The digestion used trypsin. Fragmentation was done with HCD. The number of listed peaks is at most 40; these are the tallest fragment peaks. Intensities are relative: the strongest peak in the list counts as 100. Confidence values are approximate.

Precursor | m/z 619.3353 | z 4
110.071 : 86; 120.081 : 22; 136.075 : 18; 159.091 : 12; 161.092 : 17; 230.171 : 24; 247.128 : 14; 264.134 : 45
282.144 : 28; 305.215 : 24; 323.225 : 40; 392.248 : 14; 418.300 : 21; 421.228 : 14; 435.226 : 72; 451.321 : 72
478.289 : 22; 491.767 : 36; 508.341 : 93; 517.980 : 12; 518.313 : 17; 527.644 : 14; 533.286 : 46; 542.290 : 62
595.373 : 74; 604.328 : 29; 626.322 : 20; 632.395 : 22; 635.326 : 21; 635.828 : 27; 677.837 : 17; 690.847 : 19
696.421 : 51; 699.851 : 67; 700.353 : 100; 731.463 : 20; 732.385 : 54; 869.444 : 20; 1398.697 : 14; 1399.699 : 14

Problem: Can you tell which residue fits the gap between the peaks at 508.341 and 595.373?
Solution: A gap of 87.032 fits serine (S), residue mass 87.032.

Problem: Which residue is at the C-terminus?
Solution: Lysine (K)

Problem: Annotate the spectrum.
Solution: 110.071 -> imm H | 159.091 -> imm W | 264.134 -> int. PPS-H2O | 282.144 -> int. PPS | 305.215 -> cleaved tag | 392.248 -> b1 | 435.226 -> b6 2+ | 451.321 -> y1 | 491.767 -> b7 2+ | 508.341 -> y2 | 533.286 -> b8-H2O 2+ | 542.290 -> b8 2+ | 595.373 -> y3 | 604.328 -> b3 | 626.322 -> b9-H2O 2+ | 635.326 -> b9 2+ | 635.828 -> b9 2+ isotope | 690.847 -> b10-H2O 2+ | 696.421 -> y4 | 699.851 -> b10 2+ | 700.353 -> b10 2+ isotope | 732.385 -> b5 | 869.444 -> b6 | 1398.697 -> b10 | 1399.699 -> b10 isotope

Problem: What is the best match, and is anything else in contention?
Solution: [TMTpro]-SPDGAHLTWEPPSVTSGK[TMTpro] - almost certain

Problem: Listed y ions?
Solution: y1, y2, y3 and y4.

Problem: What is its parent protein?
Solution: Host cell factor 1 (HCFC1, P51610), residues 1902 to 1919.

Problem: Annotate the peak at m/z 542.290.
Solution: The ion b8 2+ accounts for m/z 542.290: the first 8 residues (SPDGAHLT), charge 2+.